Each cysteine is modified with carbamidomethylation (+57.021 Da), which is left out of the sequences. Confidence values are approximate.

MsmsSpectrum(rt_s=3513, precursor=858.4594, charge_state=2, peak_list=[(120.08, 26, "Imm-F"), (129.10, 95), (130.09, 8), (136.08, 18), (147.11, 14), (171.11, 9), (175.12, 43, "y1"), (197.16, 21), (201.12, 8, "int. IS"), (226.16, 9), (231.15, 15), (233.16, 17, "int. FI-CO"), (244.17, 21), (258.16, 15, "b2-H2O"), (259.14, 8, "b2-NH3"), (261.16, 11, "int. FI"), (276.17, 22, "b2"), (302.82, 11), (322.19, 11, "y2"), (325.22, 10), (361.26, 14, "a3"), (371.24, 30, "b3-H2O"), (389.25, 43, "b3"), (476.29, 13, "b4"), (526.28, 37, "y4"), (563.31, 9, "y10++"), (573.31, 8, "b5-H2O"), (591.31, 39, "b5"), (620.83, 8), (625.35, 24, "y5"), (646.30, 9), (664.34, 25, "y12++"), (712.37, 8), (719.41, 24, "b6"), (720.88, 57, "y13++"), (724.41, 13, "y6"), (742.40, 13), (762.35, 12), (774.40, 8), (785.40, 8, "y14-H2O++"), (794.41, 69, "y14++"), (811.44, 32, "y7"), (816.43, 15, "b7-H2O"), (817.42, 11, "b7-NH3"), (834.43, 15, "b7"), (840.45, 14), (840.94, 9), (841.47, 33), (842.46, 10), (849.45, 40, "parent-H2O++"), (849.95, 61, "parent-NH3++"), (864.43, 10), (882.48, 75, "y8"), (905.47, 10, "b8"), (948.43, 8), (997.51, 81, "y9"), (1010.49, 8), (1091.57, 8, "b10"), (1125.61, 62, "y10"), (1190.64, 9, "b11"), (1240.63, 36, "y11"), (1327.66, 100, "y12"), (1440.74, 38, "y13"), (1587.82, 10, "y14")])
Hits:
#1 KFISDKDASVVGFFR, probability 0.99
Modified residues: none
Explained intensity: 76%
Backbone bonds with an ion: 13 of 14
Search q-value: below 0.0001
Source protein: Protein disulfide-isomerase A3 (Pdia3, P27773)
Order taken from the database: G12-F13

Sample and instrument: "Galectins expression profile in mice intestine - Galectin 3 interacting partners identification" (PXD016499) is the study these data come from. The sample was sourced from Mus musculus. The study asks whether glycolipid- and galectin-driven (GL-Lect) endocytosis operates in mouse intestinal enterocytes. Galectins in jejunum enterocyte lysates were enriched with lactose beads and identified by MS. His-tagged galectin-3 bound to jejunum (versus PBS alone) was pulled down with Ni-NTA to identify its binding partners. Sample details: strain: C57BL/6; material: jejunum enterocytes. Enzyme: trypsin. Fragmentation mode: HCD.